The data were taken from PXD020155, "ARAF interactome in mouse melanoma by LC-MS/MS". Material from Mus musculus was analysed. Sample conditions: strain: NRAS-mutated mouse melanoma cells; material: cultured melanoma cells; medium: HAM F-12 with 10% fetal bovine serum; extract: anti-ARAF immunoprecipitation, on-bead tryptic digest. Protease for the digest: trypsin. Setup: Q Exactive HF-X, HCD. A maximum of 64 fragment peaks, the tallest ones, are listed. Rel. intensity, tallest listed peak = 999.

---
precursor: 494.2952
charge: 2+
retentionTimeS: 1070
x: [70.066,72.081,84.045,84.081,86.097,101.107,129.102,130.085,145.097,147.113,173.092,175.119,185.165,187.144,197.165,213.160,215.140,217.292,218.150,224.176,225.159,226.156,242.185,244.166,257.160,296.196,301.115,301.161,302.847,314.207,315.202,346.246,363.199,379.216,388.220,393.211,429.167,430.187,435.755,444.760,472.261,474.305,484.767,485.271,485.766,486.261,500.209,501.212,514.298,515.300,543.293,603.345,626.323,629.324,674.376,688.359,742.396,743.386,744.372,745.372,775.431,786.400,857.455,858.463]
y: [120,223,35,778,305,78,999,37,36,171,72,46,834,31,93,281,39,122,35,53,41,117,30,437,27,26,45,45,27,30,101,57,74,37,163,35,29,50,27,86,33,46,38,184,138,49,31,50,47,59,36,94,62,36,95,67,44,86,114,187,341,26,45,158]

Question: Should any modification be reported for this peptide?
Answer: The answer is no.

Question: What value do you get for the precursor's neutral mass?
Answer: First m/z − 1.00728, then × 2: 986.576 Da.

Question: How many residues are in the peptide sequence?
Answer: 9 residues.

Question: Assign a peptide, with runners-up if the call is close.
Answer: VLTAEQKAK (confidence 0.99)

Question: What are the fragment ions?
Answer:
y1: 147.113
y2: 218.150
y3: 346.246
y4: 474.305
y5: 603.345
y7: 775.431
y7^2: 388.220
y8^2: 444.760
b2: 213.160
b3: 314.207
y1-18: 129.102
y1-17: 130.085
y7-18^2: 379.216
y8-18^2: 435.755
b3-18: 296.196
a2: 185.165
V immonium: 72.081
E-18 immonium: 84.045
K-17 immonium: 84.081
L/I immonium: 86.097
K immonium: 101.107

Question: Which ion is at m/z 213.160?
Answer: The m/z 213.160 peak is b2, meaning the first 2 residues (VL), charge 1+.